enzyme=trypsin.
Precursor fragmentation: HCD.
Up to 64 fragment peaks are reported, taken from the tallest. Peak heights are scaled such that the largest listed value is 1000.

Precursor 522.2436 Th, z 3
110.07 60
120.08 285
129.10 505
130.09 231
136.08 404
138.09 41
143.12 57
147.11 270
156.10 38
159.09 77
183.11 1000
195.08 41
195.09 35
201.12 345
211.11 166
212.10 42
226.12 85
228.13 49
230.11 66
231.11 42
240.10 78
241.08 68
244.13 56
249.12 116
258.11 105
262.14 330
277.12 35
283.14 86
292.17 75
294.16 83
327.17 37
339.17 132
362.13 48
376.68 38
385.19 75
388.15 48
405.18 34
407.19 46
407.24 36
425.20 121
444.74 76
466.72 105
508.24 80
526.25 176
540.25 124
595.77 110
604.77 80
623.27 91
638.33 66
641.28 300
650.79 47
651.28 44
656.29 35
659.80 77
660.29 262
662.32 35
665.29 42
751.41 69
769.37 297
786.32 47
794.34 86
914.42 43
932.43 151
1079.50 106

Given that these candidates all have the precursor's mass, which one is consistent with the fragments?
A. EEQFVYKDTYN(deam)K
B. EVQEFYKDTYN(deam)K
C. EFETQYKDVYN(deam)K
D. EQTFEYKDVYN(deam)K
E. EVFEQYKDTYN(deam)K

Answer: B

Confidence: 98%
Assigned peaks: 120.08 [Imm-F]; 129.10 [y1-H2O]; 130.09 [y1-NH3]; 136.08 [Imm-Y]; 147.11 [y1]; 201.12 [a2]; 211.11 [b2-H2O]; 228.13 [int. VQ]; 230.11 [int. QE-CO]; 240.10 [int. QE-H2O]; 244.13 [y2-H2O]; 249.12 [int. EF-CO]; 258.11 [int. QE]; 262.14 [y2]; 277.12 [int. EF]; 292.17 [int. YK]; 339.17 [b3-H2O]; 376.68 [y6-NH3(2+)]; 385.19 [y6(2+)]; 405.18 [int. QEF]; 407.19 [y3-H2O]; 425.20 [y3]; 466.72 [y7(2+)]; 508.24 [y4-H2O]; 526.25 [y4]; 540.25 [y8(2+)]; 595.77 [y9-H2O(2+)]; 604.77 [y9(2+)]; 623.27 [y5-H2O]; 641.28 [y5]; 659.80 [y10-H2O(2+)]; 660.29 [y10-NH3(2+)]; 769.37 [y6]; 914.42 [y7-H2O]; 932.43 [y7]; 1079.50 [y8]